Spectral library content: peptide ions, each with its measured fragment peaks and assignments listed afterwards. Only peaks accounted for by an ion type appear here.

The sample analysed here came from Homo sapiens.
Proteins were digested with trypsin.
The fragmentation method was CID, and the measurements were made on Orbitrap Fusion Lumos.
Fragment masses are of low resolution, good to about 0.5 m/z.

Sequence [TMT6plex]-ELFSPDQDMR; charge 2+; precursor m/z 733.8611
1161.49 (17.2) "b8"
995.70 (39.1) "y8"
918.47 (21.1) "b6"
725.75 (100.0) "prec-NH3²⁺"
706.31 (12.2) "b4"
619.31 (13.2) "b3"
549.16 (21.8) "y4"
472.29 (12.2) "b2"
359.17 (10.2) "b1"
306.18 (43.8) "y2"
Match probability: 99%

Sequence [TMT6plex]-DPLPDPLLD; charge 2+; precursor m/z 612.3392
768.39 (10.0) "b5 isotope"
767.43 (74.6) "b5"
670.24 (11.4) "y6 isotope"
669.26 (68.6) "y6"
603.51 (82.7) "prec-H2O²⁺"
556.26 (20.3) "b3 isotope"
555.29 (100.0) "b3"
457.23 (57.7) "y4"
247.10 (33.4) "y2"
Match probability: 98%

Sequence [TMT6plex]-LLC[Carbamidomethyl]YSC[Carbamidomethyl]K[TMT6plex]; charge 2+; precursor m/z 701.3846
1060.68 (19.2) "y6 isotope"
1059.50 (100.0) "y6"
947.57 (14.6) "y5 isotope"
946.39 (93.1) "y5"
928.45 (15.9) "y5-H2O"
866.54 (22.2) "b5"
787.38 (15.9) "y4 isotope"
786.41 (28.5) "y4"
779.52 (22.2) "b4"
692.39 (51.2) "prec-H2O²⁺"
623.30 (32.8) "y3"
536.30 (29.0) "y2"
456.40 (35.3) "b2"
376.31 (27.4) "y1"
343.26 (60.7) "b1"
315.21 (23.5) "a1"
Match probability: 99%

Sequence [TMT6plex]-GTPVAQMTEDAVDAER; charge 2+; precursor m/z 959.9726
1744.76 (18.5) "b15"
1632.70 (7.7) "y15"
1545.79 (14.1) "b13 isotope"
1544.67 (73.5) "b13"
1532.88 (17.4) "y14 isotope"
1531.71 (87.6) "y14"
1429.67 (18.2) "b12"
1335.61 (35.0) "y12"
1330.68 (10.3) "b11"
1264.53 (17.3) "y11"
1260.50 (22.1) "b10 isotope"
1259.58 (87.3) "b10"
1247.43 (9.8) "y11-NH3"
1144.65 (20.9) "b9"
1005.46 (17.4) "y9"
951.08 (42.5) "prec-H2O²⁺"
914.48 (22.0) "b7"
904.44 (7.5) "y8"
783.39 (36.6) "b6"
775.42 (27.0) "y7"
661.19 (12.4) "y6 isotope"
660.29 (100.0) "y6"
655.34 (21.8) "b5"
584.29 (26.2) "b4"
556.34 (14.5) "a4"
388.19 (30.5) "b2"
375.22 (49.3) "y3"
360.28 (14.1) "a2"
Match probability: 99%